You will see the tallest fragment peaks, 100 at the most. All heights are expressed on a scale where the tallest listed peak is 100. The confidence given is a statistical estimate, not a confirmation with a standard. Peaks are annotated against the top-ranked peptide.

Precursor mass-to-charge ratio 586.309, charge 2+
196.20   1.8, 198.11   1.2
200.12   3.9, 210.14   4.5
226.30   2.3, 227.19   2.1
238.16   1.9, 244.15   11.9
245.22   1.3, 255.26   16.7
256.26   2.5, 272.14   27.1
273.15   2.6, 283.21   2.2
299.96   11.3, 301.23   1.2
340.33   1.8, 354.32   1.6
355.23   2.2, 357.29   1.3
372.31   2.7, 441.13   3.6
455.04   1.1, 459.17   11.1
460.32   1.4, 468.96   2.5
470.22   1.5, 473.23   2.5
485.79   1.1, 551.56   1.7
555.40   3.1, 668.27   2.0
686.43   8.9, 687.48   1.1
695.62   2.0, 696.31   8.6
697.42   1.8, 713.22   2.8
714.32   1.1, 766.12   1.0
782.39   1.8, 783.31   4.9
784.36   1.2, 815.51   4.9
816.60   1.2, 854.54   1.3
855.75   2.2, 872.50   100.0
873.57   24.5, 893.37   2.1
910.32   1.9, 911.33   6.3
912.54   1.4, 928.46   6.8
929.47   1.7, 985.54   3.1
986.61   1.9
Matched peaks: 244.15 is y2 +PK | 372.31 is y3 +Q | 459.17 is y4 +S | 686.43 is y6 +NL | 815.51 is y7 +E | 872.50 is y8 +G | 985.54 is y9 +I | 299.96 is b2 +WI | 713.22 is b6 | 928.46 is b8 +SQ | 226.30 is y2-H2O | 355.23 is y3-NH3 | 441.13 is y4-H2O | 555.40 is y5-NH3 | 696.31 is b6-NH3 | 783.31 is b7-NH3 | 911.33 is b8-NH3 | 272.14 is a2 | 460.32 is y4 13C | 687.48 is y6 13C | 697.42 is b6-NH3 13C | 714.32 is b6 13C | 784.36 is b7-NH3 13C | 816.60 is y7 13C | 873.57 is y8 13C | 929.47 is b8 13C | 986.61 is y9 13C
Candidate sequences:
#1 WIGENLSQPK (near certain)
PTMs: none; Formula: C53H82N14O16; Matched intensity: 78%; Bonds covered: 7 of 9; Source protein: Type II methyltransferase M2.BsuMI (ydiP, O34680); Protein positions: 287-296; Measured neutral mass: 1170.603 Da; Stretches of unproven order: N5-L6, P9-K10

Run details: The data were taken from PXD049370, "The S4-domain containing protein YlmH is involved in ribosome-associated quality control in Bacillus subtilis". Origin (species): Bacillus subtilis subsp. subtilis str. 168. Conditions of this sample: strain: 168; material: cells; medium: LB; extract: anti-FLAG affinity pull-down, in-gel tryptic digest. For digestion, trypsin was used. Acquisition was done on Q Exactive Plus. Fragment tolerance: 0.5 m/z.